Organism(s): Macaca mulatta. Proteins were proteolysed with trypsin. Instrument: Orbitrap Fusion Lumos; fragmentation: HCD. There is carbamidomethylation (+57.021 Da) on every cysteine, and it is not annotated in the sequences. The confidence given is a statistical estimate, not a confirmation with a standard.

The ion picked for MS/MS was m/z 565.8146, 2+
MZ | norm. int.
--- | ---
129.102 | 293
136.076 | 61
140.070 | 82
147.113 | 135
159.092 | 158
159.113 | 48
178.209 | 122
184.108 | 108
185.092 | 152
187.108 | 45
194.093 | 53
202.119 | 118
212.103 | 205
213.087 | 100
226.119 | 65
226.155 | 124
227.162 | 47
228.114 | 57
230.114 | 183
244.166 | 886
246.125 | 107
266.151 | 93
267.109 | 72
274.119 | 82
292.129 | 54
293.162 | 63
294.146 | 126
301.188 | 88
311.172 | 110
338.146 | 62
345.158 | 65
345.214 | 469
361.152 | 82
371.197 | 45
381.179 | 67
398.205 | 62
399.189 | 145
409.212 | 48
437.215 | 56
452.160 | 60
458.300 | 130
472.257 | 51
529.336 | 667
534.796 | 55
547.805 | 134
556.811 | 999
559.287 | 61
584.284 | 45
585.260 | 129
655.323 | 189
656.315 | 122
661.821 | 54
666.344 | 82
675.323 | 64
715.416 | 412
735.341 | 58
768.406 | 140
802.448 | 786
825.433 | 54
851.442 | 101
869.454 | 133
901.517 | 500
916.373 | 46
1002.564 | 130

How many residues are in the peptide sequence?
Peptide length = 10 residues.

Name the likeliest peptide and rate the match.
QTVSWAITPK, 99%

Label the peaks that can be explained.
147.113 (y1) | 244.166 (y2) | 345.214 (y3) | 458.300 (y4) | 529.336 (y5) | 715.416 (y6) | 802.448 (y7) | 901.517 (y8) | 1002.564 (y9) | 230.114 (b2) | 129.102 (y1-H2O) | 226.155 (y2-H2O) | 212.103 (b2-H2O) | 213.087 (b2-NH3) | 311.172 (b3-H2O) | 398.205 (b4-H2O) | 399.189 (b4-NH3) | 584.284 (b5-H2O) | 655.323 (b6-H2O) | 768.406 (b7-H2O) | 869.454 (b8-H2O) | 202.119 (a2) | 301.188 (a3) | 556.811 (precursor-H2O 2+) | 159.113 (int(VS-CO)) | 187.108 (int(VS)) | 246.125 (int(SW-CO)) | 274.119 (int(SW)) | 345.158 (int(SWA)) | 472.257 (int(WAIT)) | 159.092 (imm(W))